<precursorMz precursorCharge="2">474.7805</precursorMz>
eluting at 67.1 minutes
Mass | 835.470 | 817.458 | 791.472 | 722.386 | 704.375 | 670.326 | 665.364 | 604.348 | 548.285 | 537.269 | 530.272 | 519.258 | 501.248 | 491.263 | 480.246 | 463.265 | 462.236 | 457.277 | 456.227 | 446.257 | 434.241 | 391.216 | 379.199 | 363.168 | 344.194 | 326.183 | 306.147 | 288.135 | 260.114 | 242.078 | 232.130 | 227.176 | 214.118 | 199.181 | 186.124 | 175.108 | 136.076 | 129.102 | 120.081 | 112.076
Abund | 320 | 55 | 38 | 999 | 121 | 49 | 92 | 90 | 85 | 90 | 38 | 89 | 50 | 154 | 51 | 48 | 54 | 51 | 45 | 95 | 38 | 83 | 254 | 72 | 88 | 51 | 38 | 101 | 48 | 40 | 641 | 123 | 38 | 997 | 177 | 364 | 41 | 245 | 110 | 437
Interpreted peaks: none made
Sequences that fit: no peptide assigned
Observed mass: 947.546 Da

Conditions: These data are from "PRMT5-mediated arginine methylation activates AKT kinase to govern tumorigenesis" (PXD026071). The sample was obtained from Homo sapiens. Peptides were generated by digestion with trypsin. Instrument and fragmentation method: Orbitrap Fusion Lumos, HCD.